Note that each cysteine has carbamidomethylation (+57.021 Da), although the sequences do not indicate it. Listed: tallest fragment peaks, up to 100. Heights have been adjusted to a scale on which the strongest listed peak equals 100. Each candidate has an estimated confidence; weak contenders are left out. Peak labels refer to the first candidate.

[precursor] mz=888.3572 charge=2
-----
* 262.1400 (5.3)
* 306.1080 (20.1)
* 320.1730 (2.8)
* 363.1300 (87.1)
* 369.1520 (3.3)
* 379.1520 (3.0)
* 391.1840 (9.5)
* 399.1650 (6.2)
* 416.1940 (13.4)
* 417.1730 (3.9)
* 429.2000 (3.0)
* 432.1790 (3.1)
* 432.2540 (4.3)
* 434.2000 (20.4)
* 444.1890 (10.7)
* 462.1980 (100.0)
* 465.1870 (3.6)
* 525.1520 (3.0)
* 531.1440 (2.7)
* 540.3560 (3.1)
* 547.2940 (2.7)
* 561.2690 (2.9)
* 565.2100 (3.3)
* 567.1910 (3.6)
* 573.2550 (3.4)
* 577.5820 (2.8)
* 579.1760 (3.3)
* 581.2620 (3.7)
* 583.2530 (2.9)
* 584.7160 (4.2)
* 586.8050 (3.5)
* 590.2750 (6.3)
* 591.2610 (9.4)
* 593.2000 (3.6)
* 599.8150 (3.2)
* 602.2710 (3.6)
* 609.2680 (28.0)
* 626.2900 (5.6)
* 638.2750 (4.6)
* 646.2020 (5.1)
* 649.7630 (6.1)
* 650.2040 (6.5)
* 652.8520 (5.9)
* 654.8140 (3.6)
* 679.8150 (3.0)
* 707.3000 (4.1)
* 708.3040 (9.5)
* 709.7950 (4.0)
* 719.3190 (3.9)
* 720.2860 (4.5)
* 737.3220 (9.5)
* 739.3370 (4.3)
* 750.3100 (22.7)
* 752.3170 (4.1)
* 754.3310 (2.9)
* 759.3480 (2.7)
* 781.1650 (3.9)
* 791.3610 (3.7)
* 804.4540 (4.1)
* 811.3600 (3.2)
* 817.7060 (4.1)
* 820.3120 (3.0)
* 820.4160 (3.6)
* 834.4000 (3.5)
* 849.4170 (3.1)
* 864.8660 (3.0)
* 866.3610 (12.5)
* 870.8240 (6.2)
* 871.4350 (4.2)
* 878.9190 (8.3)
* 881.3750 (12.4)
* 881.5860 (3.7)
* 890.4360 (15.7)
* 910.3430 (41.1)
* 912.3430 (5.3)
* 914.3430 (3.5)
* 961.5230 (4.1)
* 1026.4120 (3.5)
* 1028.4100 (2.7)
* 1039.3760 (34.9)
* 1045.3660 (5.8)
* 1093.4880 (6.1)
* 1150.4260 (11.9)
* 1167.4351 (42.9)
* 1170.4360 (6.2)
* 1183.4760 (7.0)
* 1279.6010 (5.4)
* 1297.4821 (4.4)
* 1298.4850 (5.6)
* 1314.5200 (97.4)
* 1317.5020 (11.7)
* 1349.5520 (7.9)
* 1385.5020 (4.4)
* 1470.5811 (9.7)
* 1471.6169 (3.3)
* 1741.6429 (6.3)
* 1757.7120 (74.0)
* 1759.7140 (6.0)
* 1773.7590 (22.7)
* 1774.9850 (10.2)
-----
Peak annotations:
- 262.1400: y2
- 391.1840: y3
- 590.2750: y5
- 750.3100: y6
- 910.3430: y7
- 1039.3760: y8
- 1167.4351: y9
- 1314.5200: y10
- 707.3000: y11++
- 1470.5811: y12
- 306.1080: b2
- 363.1300: b3
- 462.1980: b4
- 609.2680: b5
- 737.3220: b6
- 866.3610: b7
- 1026.4120: b8
- 1385.5020: b11
- 573.2550: y5-NH3
- 1150.4260: y9-NH3
- 444.1890: b4-H2O
- 591.2610: b5-H2O
- 719.3190: b6-H2O
- 720.2860: b6-NH3
- 1297.4821: b10-NH3
- 434.2000: a4
- 565.2100: int. FQEC
- 1298.4850: b10-NH3 iso1
Sequence: [+27.9949]-YNGVFQECCQAEDK, 0.90
Modifications: formylation on the N-terminus | Monoisotopic mass: 1774.6927 Da | Error: +4.0 ppm | Matched intensity: 58% | Cleavages seen: 10 of 13 | Protein's organism: Bos taurus | Neutral mass: 1774.700 Da

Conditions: Sample: Mus musculus. Recorded for this sample: extract: BONCAT-labelled protein enrichment (DBCO beads). Digestion was done with trypsin. Mass spectrometer: timsTOF Pro.